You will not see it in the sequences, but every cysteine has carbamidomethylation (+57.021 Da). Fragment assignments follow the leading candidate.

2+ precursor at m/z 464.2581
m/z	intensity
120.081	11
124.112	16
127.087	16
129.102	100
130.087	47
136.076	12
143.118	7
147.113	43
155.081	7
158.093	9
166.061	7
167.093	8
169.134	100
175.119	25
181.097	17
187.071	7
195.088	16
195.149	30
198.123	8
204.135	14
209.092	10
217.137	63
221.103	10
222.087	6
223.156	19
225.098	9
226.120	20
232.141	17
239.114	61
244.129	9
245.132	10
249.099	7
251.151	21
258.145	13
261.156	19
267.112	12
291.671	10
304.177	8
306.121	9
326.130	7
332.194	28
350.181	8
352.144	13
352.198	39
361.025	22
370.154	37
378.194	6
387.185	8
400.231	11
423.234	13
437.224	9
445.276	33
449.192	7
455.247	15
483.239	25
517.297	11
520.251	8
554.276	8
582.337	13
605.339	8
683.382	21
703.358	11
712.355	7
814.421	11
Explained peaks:
- y1 +K, 147.113
- y2 +N, 261.156
- y3 +A, 332.194
- y4 +I, 445.276
- y5 +H, 582.337
- y5²⁺, 291.671
- y6 +T, 683.382
- y7 +M, 814.421
- b2 +IM, 245.132
- b4 +TH, 483.239
- y1-H2O, 129.102
- y1-NH3, 130.087
- y2-NH3, 244.129
- a2, 217.137
- p-H2O²⁺, 455.247
- internal MTH-H2O, 352.144
- internal THI, 352.198
- internal MTH, 370.154
- internal THIA, 423.234
Proposed sequence: IMTHIANK - 0.99
Modified residues: none
Calculated mass: 926.5008 Da
Intensity explained: 45%
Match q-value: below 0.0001
Protein match: Protoporphyrinogen IX dehydrogenase [quinone] (hemG, B4EWE6)
Location: 17-24
Neutral mass: 926.502 Da
Order taken from the database: none

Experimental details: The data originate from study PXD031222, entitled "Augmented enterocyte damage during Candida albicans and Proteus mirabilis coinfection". Organisms in this study: Candida albicans and Proteus mirabilis HI4320. Sample details: strain: HI4320; medium: KBM cell culture medium; treatment: none (unconditioned medium); time: 5 h. The protease here was trypsin. Acquisition was done on Q Exactive HF.